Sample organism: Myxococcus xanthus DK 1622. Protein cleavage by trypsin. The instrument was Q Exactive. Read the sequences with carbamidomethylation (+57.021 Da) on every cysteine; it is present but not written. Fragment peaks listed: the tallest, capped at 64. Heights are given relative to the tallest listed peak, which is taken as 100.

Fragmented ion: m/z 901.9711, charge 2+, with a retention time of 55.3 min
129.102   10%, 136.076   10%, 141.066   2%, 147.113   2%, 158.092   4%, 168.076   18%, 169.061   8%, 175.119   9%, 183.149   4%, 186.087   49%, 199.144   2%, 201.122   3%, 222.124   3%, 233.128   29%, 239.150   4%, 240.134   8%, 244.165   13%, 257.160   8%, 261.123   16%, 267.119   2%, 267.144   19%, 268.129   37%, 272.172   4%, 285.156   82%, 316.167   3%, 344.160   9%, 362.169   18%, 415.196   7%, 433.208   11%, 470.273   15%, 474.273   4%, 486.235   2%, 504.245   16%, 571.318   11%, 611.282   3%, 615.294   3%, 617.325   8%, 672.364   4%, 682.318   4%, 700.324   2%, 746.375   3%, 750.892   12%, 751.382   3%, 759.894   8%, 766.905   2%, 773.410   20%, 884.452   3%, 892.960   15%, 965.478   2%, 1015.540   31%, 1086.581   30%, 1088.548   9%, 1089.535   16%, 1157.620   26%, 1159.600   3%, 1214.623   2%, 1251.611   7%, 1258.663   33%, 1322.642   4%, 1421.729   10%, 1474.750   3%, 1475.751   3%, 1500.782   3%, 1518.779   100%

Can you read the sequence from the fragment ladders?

Precursor m/z 901.9711 at 2+ works out to 1801.928 Da neutral mass.

We read the y series from the C-terminus, starting from water plus a proton (19.018):
y1 175.119: +156.101 = R
y2 272.172: +97.053 = P
y4 470.273: +198.101 = a gap consistent with P + T
y5 571.318: +101.045 = T
y6 672.364: +101.046 = T
y7 773.410: +101.046 = T
y9 1015.540: +242.130 = a gap consistent with E + L/I, or K + N
y10 1086.581: +71.041 = A
y11 1157.620: +71.039 = A
y12 1258.663: +101.043 = T
y13 1421.729: +163.066 = Y
y14 1518.779: +97.050 = P
MH+ exceeds the last y ion by 284.16, corresponding to a gap consistent with Q + R

Starting from a proton (1.007), the b series reads from the N-terminus:
b2 186.087: +185.080 = a gap consistent with A + N, or G + Q
b3 285.156: +99.069 = V

Reading, N- to C-terminus: [185.080 Da]VPYTAA[242.130 Da]TTT[198.101 Da]PR (unresolved stretches are given as masses).

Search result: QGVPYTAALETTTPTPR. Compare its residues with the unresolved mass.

QG accounts for the 185.080 gap (calc. 185.080).
LE accounts for the 242.130 gap (calc. 242.127).
PT accounts for the 198.101 gap (calc. 198.100).
Total: 1801.921 Da calculated, 1801.928 Da from the precursor.

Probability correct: 0.99
Peak annotations: 136.076 [Imm-Y] | 158.092 [a2] | 168.076 [b2-H2O] | 169.061 [b2-NH3] | 175.119 [y1] | 186.087 [b2] | 233.128 [internal-PY-CO] | 257.160 [a3] | 261.123 [internal-PY] | 267.144 [b3-H2O] | 268.129 [b3-NH3] | 272.172 [y2] | 285.156 [b3] | 344.160 [internal-PYT-H2O] | 362.169 [internal-PYT] | 433.208 [internal-PYTA] | 470.273 [y4] | 504.245 [internal-PYTAA] | 571.318 [y5] | 617.325 [internal-PYTAAL] | 672.364 [y6] | 700.324 [b7-NH3] | 750.892 [y14-H2O²⁺] | 751.382 [y14-NH3²⁺] | 759.894 [y14²⁺] | 773.410 [y7] | 884.452 [b9-NH3] | 892.960 [parent-H2O²⁺] | 1015.540 [y9] | 1086.581 [y10] | 1157.620 [y11] | 1258.663 [y12] | 1421.729 [y13] | 1518.779 [y14]